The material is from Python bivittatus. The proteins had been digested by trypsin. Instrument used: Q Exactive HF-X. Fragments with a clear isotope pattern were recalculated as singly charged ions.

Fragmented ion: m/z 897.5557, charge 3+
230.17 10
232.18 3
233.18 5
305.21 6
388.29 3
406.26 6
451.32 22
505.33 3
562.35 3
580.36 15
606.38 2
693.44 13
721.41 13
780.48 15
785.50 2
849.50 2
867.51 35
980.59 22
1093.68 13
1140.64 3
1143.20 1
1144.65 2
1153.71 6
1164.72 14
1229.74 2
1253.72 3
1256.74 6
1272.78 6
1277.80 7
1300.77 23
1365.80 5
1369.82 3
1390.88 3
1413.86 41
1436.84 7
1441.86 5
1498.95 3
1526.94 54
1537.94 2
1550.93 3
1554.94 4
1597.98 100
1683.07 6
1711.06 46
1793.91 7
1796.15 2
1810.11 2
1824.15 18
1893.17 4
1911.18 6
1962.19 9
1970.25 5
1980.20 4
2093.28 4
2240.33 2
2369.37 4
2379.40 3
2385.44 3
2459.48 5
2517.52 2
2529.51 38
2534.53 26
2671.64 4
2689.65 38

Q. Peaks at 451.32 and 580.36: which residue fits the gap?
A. The spacing of 129.04 matches glutamate (E), whose residue mass is 129.04.

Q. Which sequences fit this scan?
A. (tmtpro)-TVTDK(tmtpro)FLLAIISSLEK(tmtpro) (confidence 0.99)

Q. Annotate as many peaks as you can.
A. b9+ at 1597.98, b8+ at 1526.94, b10+ at 1711.06, b7+ at 1413.86, y5+ at 867.51, b6+ at 1300.77, y1+ at 451.32, y6+ at 980.59, b11+ at 1824.15, y2+ at 580.36, y4+ at 780.48, y8+ at 1164.72, y3+ at 693.44, b4+ at 721.41, y7+ at 1093.68, y9+ at 1277.80, b5+ at 1153.71, a6+ at 1272.78, a10+ at 1683.07, b12+ at 1911.18, cleaved tag at 305.21, b1+ at 406.26, y12+ at 1970.25, b12-H2O+ at 1893.17, b13-H2O+ at 1980.20, b14-H2O+ at 2093.28, b2+ at 505.33, a8+ at 1498.95, y10+ at 1390.88, y2-H2O+ at 562.35, b3+ at 606.38, y5-H2O+ at 849.50, b15+ at 2240.33, y11+ at 1537.94, a11+ at 1796.15, y15++ at 1143.20